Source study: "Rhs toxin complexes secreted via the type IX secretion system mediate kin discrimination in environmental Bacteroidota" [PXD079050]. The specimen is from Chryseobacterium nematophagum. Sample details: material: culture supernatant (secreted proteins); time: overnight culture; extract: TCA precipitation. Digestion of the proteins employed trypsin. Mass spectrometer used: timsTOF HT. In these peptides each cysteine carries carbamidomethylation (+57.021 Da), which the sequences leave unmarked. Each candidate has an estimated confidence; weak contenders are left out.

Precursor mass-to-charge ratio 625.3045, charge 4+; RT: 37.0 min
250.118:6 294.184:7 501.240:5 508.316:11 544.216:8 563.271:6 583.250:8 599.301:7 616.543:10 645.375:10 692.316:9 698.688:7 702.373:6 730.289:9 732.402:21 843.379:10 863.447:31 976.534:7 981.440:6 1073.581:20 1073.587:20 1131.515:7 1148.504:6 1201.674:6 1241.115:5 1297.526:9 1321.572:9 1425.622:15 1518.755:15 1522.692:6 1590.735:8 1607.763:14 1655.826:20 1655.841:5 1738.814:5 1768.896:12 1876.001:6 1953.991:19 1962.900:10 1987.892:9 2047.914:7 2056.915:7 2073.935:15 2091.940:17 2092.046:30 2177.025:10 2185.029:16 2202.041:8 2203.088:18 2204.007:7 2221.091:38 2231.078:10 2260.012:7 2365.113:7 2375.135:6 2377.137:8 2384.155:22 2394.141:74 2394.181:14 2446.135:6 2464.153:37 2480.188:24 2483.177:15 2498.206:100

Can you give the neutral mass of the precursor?
From (m/z − 1.00728) × 4 we get 2497.189 Da.

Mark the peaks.
294.184: y2 | 508.316: y4 | 645.375: y5 | 732.402: y6 | 863.447: y7 | 976.534: y8 | 1073.581: y9 | 1201.674: y10 | 702.373: y12^2 | 1518.755: y13 | 1655.826: y14 | 1768.896: y15 | 2092.046: y17 | 2221.091: y18 | 2384.155: y19 | 544.216: b4 | 730.289: b5 | 843.379: b6 | 1297.526: b10 | 1425.622: b11 | 1522.692: b12 | 2091.940: b17 | 2203.088: y18-H2O | 2073.935: b17-H2O | 250.118: a2 | 2498.206: precursor

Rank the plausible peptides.
NYEHWLHDSDKPIMSHTLFK
Confidence in the match: 99%

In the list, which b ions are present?
b4, b5, b6, b10, b11, b12 and b17.